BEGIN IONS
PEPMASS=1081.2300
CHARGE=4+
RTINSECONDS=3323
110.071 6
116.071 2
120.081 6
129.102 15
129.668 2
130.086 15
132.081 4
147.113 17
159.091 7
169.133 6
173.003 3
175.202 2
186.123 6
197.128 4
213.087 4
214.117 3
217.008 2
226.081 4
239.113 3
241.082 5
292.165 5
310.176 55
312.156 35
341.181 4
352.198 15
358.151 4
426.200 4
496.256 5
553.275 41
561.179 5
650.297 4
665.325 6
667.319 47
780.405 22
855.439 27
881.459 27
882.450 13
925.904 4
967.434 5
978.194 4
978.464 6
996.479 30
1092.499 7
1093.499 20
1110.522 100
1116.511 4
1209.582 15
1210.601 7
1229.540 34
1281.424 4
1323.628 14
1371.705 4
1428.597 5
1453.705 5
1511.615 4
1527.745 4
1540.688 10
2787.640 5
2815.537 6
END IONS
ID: ITHPTDTSNFDPVDPDKLWSDDN(+0.98)EEENVNDTLNGWYK (moderate, 70%) / ITHPTDTSNFDPVDPDKLWSDDNEEENVNDTLNGWYK via the M+1 peak (very low, 15%) / another sequence or form (very low, 15%)
From protein: Serine/threonine-protein kinase LATS1 (LATS1, O95835); Location: 1030-1066; Precursor neutral mass: 4320.891 Da
What each peak is (first sequence): 147.113 y1, 310.176 y2, 496.256 y3, 553.275 y4, 667.319 y5, 780.405 y6, 881.459 y7, 996.479 y8, 1110.522 y9, 1209.582 y10, 1323.628 y11, 352.198 b3, 665.325 b6, 967.434 b9, 1229.540 b11, 1540.688 b14, 129.102 y1-H2O, 130.086 y1-NH3, 292.165 y2-H2O, 650.297 y5-NH3, 978.464 y8-H2O, 1092.499 y9-H2O, 1093.499 y9-NH3, 197.128 b2-H2O, 186.123 int. NV-CO, 213.087 int. DP, 214.117 int. NV, 239.113 int. TH, 312.156 int. DPV, 341.181 int. PDK, 358.151 int. NGW, 110.071 Imm-H, 120.081 Imm-F, 159.091 Imm-W

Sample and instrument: Species sampled: Homo sapiens. Proteolytic enzyme: trypsin. Fragmentation was carried out by HCD.